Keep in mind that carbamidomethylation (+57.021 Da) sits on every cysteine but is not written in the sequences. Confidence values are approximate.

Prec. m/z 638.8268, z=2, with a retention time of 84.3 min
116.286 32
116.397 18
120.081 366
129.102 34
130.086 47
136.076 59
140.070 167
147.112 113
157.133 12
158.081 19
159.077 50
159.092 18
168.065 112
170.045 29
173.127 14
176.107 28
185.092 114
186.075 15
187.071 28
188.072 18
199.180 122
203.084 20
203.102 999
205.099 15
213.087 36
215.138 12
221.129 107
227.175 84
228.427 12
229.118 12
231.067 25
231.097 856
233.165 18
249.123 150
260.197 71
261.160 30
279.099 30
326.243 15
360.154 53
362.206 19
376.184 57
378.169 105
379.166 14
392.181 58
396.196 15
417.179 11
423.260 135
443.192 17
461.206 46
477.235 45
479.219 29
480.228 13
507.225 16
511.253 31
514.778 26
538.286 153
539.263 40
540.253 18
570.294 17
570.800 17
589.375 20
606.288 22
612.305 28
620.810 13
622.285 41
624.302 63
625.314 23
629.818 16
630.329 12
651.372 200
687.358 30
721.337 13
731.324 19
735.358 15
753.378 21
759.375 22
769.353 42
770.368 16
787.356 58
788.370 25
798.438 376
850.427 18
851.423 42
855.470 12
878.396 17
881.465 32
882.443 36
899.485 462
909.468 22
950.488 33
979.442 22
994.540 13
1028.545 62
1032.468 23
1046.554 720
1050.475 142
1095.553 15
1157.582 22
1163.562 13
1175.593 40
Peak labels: 147.112 -> y1 +K; 260.197 -> y2 +I; 423.260 -> y3 +Y; 538.286 -> y4 +D; 651.372 -> y5 +L; 798.438 -> y6 +F; 899.485 -> y7 +T; 1046.554 -> y8 +F; 1175.593 -> y9 +E; 231.097 -> b2 +TE; 378.169 -> b3 +F; 129.102 -> y1-H2O; 130.086 -> y1-NH3; 1028.545 -> y8-H2O; 514.778 -> y8-H2O++; 1157.582 -> y9-H2O; 213.087 -> b2-H2O; 360.154 -> b3-H2O; 461.206 -> b4-H2O; 203.102 -> a2; 629.818 -> prec-H2O++; 221.129 -> int. FT-CO; 229.118 -> int. LD; 233.165 -> int. FL-CO; 249.123 -> int. FT; 261.160 -> int. FL; 279.099 -> int. DY; 362.206 -> int. TFL; 376.184 -> int. FLD; 392.181 -> int. LDY; 477.235 -> int. TFLD; 120.081 -> Imm-F; 136.076 -> Imm-Y
Call: TEFTFLDYIK, 99%
Modifications: none; Precursor mass error: +0.3 ppm; Cleavages seen: 9 of 9; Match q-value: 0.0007; Order taken from the database: none

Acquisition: Biological source: Rattus norvegicus. The study profiles the proteins in two decellularized rat-derived scaffolds to judge their capacity to induce vascular regeneration as vascular grafts. It compares a decellularized polycaprolactone fiber skeleton reinforced biotube with decellularized thoracic artery using label-free proteomics. Sample details: material: decellularized polycaprolactone fiber reinforced biotube. The protein sample was treated with trypsin for digestion. MS2 spectra: HCD, acquired on Orbitrap Fusion.